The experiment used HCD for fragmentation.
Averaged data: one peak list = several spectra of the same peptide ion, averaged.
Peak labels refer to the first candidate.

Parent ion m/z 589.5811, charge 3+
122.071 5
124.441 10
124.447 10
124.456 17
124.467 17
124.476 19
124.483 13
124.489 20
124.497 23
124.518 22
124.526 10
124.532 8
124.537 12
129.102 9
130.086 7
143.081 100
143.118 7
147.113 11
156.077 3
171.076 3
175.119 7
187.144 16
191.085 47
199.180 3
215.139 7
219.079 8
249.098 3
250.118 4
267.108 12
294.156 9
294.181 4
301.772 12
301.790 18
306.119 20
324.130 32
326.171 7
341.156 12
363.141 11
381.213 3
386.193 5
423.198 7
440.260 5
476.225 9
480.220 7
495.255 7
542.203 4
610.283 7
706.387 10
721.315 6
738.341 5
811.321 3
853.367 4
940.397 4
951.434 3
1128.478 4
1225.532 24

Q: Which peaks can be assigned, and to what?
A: 147.113: y1 +K, 294.181: y2 +F, 381.213: y3 +S, 495.255: y4 +N, 610.283: y5 +D, 738.341: y6 +Q, 853.367: y7 +D, 940.397: y8 +S, 1128.478: y10 +ST, 1225.532: y11 +P, 219.079: b2 +SM, 542.203: b5 +GEH, 129.102: y1-H2O, 130.086: y1-NH3, 721.315: y6-NH3, 191.085: a2, 306.119: internal GEH-H2O, 324.130: internal GEH, 423.198: internal HPST

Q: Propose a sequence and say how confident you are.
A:
1. SMGEHPSTSDQDNSFK: confident, 99%

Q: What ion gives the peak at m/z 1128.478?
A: The ion y10 accounts for m/z 1128.478: the last 10 residues (STSDQDNSFK), charge 1+.

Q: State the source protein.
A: Outer membrane protein assembly factor BamA (bamA, P0A940), residues 551 to 566.

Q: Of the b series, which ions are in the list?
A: b2 and b5.